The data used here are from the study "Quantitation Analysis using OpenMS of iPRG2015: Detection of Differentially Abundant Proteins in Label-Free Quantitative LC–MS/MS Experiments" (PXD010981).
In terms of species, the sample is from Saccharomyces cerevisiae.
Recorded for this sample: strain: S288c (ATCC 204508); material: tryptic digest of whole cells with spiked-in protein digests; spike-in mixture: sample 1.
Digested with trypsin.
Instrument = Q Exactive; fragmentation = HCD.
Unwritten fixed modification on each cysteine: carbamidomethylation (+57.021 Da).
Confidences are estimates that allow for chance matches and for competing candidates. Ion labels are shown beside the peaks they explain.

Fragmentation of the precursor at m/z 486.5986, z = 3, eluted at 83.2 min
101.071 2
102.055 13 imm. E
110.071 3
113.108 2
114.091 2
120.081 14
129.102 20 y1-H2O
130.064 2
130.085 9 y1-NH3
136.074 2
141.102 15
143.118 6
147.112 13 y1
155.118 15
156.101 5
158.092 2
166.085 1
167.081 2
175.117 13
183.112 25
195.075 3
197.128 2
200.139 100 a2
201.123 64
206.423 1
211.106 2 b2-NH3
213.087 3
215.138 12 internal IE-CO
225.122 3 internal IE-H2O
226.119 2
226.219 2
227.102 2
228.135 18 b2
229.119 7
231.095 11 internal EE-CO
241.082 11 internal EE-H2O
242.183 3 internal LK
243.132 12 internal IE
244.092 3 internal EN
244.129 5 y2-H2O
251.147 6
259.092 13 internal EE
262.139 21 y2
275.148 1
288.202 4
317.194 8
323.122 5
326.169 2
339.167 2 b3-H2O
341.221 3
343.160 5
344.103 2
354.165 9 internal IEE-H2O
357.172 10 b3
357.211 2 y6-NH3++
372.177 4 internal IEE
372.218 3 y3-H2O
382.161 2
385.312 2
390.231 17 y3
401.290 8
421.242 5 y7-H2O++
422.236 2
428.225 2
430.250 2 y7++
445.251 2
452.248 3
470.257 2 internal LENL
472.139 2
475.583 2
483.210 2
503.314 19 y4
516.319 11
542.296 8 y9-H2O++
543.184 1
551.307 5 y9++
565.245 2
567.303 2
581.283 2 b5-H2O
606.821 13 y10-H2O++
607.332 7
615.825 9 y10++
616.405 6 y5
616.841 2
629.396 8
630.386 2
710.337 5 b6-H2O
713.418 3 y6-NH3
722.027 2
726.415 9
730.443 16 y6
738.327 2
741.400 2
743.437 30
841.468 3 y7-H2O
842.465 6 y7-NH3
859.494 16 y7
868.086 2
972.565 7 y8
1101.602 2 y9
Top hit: NIEELENLLKDK
Match probability: 0.99
Formula: C63H108N16O23
Intensity explained: 57%
Bonds covered: 10 of 11
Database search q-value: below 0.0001
From protein: Coatomer subunit epsilon (SEC28, P40509)
Residues: 71-82
Organism: Saccharomyces cerevisiae
Measured neutral mass: 1456.774 Da